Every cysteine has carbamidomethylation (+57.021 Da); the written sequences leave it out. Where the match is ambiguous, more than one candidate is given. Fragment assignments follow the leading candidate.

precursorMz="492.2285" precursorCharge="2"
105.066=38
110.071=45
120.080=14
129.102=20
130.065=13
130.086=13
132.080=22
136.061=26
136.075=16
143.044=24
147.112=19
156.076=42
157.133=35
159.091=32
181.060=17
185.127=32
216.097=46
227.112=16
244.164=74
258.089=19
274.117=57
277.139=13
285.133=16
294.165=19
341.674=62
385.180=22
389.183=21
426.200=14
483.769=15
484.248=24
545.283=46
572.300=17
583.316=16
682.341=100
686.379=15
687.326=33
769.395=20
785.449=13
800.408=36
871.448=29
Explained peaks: immonium H (110.07), immonium W (159.09), a2 (274.12), y5²⁺ (341.67), y3 (389.18), y6-NH3²⁺ (426.20), y4 (545.28), y5 (682.34)
ID: DWHRPCL [probable, 85%]
Mods: only the fixed ones
Precursor error: -1.9 ppm
Matched intensity: 33%
Bonds covered: 3 of 6
Source protein: Cysteine-rich protein 2-like (LOC116297631, A0A6P8I2K4)
Specificity: one end was not made by the enzyme
Order not shown by the fragments: D1-W2, P5-L7

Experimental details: The biological material was derived from Actinia fragacea. The sample: extract: SDT buffer protein extract, trypsin digest. Peptides were generated by digestion with trypsin. The instrument in this experiment was Q Exactive HF; ions were fragmented by HCD.